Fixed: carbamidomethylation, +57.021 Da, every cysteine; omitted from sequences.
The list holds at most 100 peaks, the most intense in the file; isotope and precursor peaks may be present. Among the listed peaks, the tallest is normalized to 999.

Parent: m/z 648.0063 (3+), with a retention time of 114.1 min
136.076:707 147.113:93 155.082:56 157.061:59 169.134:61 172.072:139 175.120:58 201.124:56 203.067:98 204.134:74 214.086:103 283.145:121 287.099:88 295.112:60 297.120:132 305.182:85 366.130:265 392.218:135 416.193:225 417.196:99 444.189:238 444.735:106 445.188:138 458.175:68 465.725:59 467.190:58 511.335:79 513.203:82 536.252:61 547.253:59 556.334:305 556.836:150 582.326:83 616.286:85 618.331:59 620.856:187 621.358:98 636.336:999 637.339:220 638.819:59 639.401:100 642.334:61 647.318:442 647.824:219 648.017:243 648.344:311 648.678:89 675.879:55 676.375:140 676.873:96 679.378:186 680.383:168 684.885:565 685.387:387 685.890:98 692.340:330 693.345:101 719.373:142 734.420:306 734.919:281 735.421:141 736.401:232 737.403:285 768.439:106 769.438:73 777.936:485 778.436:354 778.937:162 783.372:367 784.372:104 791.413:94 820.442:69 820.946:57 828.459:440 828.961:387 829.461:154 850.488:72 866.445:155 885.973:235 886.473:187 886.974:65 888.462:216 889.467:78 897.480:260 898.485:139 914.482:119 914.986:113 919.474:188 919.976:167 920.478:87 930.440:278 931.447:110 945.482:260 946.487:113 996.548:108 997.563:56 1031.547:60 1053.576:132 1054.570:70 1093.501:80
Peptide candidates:
#1 NGDTSVQEPLLNLERTR [99%]
PTMs: none | Formula: C80H136N26O30 | Calculated monoisotopic mass: 1940.9916 Da | Error: +2.8 ppm | Explained intensity: 34% | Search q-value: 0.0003 | From protein: Small ribosomal subunit protein mS34 (Mrps34, Q9JIK9) | Species: Mus musculus | Precursor neutral mass: 1940.997 Da
Ions assigned:
m/z 684.89: y11^2
m/z 777.94: y13^2
m/z 828.46: y14^2
m/z 685.39: y11^2 13C
m/z 828.96: y14^2 13C
m/z 778.44: y13^2 13C
m/z 734.42: y12^2
m/z 556.33: y9^2
m/z 734.92: y12^2 13C
m/z 885.97: y15^2
m/z 620.86: y10^2
m/z 886.47: y15^2 13C
m/z 778.94: y13^2 13C2
m/z 829.46: y14^2 13C2
m/z 556.84: y9^2 13C
m/z 735.42: y12^2 13C2
m/z 676.38: y11-17^2
m/z 172.07: b2
m/z 914.48: y16^2
m/z 914.99: y16^2 13C
m/z 621.36: y10^2 13C
m/z 685.89: y11^2 13C2
m/z 676.87: y11-17^2 13C
m/z 287.10: b3
m/z 886.97: y15^2 13C2
m/z 642.33: p-17^3
m/z 175.12: y1
m/z 675.88: y11-18^2
Likely co-fragmented peptide: SDYFM(+15.99)PFSTGK (2+), giving y1 147.11, b2 203.07, y2 204.13, y3 305.18, b3 366.13, y4 392.22, b4 513.20, y6 636.34, y7 783.37, y8 930.44, y9 1093.50

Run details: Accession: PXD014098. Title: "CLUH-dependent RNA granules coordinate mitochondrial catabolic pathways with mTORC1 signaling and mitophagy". The sample derives from Mus musculus. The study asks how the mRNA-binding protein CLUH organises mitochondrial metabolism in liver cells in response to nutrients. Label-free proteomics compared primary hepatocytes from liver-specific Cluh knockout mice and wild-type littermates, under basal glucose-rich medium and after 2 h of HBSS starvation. Proteins extracted in 4% SDS, acetone precipitated, reduced/alkylated, LysC/trypsin digested, SDB-RPS StageTip desalted; Easy nLC 1000 with 50 cm C18 column, 240 min gradient, Q Exactive Plus DDA top10 HCD; MaxQuant LFQ. Recorded for this sample: material: primary hepatocytes; genotype: liver-specific Cluh knockout. The peptides result from digestion with trypsin. MS/MS fragmentation: HCD.